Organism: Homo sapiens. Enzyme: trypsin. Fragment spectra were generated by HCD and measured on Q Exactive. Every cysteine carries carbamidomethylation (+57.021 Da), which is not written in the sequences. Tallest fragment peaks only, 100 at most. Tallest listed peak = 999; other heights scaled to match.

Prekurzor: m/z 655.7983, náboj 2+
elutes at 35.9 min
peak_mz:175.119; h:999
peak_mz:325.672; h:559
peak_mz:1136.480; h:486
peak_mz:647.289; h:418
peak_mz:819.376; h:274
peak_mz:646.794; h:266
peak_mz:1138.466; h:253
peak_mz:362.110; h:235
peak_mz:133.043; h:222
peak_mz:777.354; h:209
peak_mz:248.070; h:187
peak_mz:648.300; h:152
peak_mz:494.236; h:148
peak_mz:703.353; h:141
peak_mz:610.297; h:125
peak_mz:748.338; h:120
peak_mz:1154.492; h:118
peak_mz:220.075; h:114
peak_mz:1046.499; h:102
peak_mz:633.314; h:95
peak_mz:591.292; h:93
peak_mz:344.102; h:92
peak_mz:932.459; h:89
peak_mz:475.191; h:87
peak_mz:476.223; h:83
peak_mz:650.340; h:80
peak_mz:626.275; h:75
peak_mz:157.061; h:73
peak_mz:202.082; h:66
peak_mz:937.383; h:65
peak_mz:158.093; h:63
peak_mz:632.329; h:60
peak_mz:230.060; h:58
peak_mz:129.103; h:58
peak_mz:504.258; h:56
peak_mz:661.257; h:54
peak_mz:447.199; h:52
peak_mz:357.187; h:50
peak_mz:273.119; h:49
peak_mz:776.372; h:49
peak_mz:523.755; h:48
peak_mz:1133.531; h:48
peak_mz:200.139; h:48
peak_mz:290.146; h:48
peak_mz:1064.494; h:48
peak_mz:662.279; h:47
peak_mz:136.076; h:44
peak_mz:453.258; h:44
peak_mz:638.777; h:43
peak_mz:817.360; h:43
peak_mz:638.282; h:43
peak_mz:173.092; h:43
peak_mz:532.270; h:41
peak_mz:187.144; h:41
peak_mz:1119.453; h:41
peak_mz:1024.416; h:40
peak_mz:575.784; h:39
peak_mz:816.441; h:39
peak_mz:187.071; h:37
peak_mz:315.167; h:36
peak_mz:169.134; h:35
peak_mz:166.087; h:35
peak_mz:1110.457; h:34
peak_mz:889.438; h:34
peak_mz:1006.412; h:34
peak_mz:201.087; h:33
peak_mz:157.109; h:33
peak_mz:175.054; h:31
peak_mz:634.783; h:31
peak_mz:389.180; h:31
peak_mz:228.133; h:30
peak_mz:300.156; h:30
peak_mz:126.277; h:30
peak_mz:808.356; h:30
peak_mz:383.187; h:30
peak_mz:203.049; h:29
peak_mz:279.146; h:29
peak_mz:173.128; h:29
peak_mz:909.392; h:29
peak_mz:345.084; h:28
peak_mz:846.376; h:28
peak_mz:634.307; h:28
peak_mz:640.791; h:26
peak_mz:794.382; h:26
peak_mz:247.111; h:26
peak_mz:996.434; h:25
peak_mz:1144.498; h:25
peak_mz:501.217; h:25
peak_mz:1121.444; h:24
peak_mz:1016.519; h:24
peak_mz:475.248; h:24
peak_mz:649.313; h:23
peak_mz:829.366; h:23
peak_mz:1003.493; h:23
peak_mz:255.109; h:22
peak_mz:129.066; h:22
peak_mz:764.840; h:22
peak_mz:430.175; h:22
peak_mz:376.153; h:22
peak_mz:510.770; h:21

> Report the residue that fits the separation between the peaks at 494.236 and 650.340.
The observed gap, 156.104, agrees with the residue mass of arginine (R), 156.101.

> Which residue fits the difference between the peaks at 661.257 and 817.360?
Here the gap is 156.103, a match for arginine (R) with its residue mass of 156.101.

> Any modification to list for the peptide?
None.

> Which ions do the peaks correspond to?
175.119,y1
290.146,y2
494.236,y4
650.340,y5
325.672,y5++
383.187,y6++
475.248,y8++
532.270,y9++
575.784,y10++
248.070,b2
362.110,b3
475.191,b4
661.257,b6
817.360,b7
1136.480,b10
157.109,y1-H2O
158.093,y1-NH3
273.119,y2-NH3
476.223,y4-H2O
632.329,y5-H2O
633.314,y5-NH3
748.338,y6-NH3
819.376,y7-NH3
932.459,y8-NH3
1046.499,y9-NH3
523.755,y9-NH3++
1133.531,y10-NH3
230.060,b2-H2O
344.102,b3-H2O
345.084,b3-NH3
1119.453,b10-NH3
133.043,a1
220.075,a2
447.199,a4
646.794,precursor-H2O++
647.289,precursor-NH3++
187.071,internal AD
200.139,internal NL-CO
202.082,internal SN
228.133,internal NL
300.156,internal LAD
315.167,internal SNL

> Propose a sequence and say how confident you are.
CSNLADRGFDR, probability 0.99

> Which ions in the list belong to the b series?
b2, b3, b4, b6, b7 and b10.

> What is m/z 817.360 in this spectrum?
The m/z 817.360 peak is b7, meaning the first 7 residues (CSNLADR), charge 1+.